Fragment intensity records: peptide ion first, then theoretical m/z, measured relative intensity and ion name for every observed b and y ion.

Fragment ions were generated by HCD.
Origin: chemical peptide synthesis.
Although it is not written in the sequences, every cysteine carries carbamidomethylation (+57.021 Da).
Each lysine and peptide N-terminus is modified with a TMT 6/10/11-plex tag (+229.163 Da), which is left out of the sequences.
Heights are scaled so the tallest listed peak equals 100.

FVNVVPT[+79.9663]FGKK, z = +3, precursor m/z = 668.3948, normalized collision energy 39
367.270 5 y_2++
376.276 32 y_1+
377.239 63 b_1+
395.781 15 y_3++
469.315 49 y_4++
476.307 38 b_2+
590.350 97 b_3+
689.418 100 b_4+
733.534 3 y_2+
788.487 68 b_5+
790.555 9 y_3+
885.540 4 b_6+
937.624 7 y_4+

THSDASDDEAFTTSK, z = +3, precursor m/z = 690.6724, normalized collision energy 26
333.205 2 y_4++
335.672 1 b_4++
371.190 3 b_5++
376.276 12 y_1+
406.739 2 y_5++
414.706 2 b_6++
463.308 30 y_2+
468.277 2 b_2+
472.220 7 b_7++
529.733 30 b_8++
555.309 1 b_3+
564.355 40 y_3+
594.254 63 b_9++
629.773 100 b_10++
665.403 46 y_4+
670.336 4 b_4+
703.307 18 b_11++
741.373 3 b_5+
753.831 10 b_12++
812.472 26 y_5+
828.405 2 b_6+
883.509 7 y_6+
943.432 4 b_7+
1012.551 1 y_7+
1058.459 3 b_8+
1187.501 5 b_9+
1258.538 12 b_10+
1405.607 3 b_11+

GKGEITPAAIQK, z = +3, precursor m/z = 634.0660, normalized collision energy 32
252.671 1 y_2++
309.213 3 y_3++
322.728 1 b_2++
351.239 2 b_3++
376.276 21 y_1+
415.760 39 b_4++
428.776 27 y_6++
472.302 32 b_5++
479.300 6 y_7++
504.334 49 y_2+
522.826 100 b_6++
571.353 4 b_7++
606.871 44 b_8++
617.418 30 y_3+
642.390 62 b_9++
688.456 28 y_4+
698.932 20 b_10++
759.493 13 y_5+
762.961 11 b_11++
807.503 1 y_11++
830.514 6 b_4+
856.545 64 y_6+
943.598 10 b_5+
957.593 11 y_7+
1044.645 22 b_6+
1070.677 5 y_8+
1212.735 3 b_8+
1256.741 2 y_10+
1283.772 4 b_9+
1396.856 2 b_10+

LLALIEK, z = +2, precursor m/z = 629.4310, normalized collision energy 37
343.254 100 b_1+
376.276 59 y_1+
456.338 74 b_2+
505.318 60 y_2+
527.375 77 b_3+
618.402 54 y_3+
640.460 65 b_4+
731.486 44 y_4+
753.544 34 b_5+
802.524 59 y_5+
882.586 21 b_6+
915.608 59 y_6+

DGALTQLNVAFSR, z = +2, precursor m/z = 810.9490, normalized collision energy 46
175.119 53 y_1+
262.151 14 y_2+
345.197 49 b_1+
402.219 43 b_2+
409.219 9 y_3+
473.256 100 b_3+
480.257 14 y_4+
579.325 9 y_5+
586.340 74 b_4+
687.387 36 b_5+
693.368 6 y_6+
806.452 6 y_7+
815.446 56 b_6+
928.530 13 b_7+
934.510 4 y_8+
1035.558 7 y_9+
1042.573 13 b_8+
1148.642 3 y_10+
1219.679 2 y_11+
1276.701 15 y_12+

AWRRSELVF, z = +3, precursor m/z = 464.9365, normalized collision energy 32
166.086 100 y_1+
265.155 11 y_2+
301.207 2 b_1+
322.198 4 b_3++
400.248 8 b_4++
443.764 6 b_5++
508.285 64 b_6++
546.801 2 y_8++
564.827 47 b_7++
614.362 17 b_8++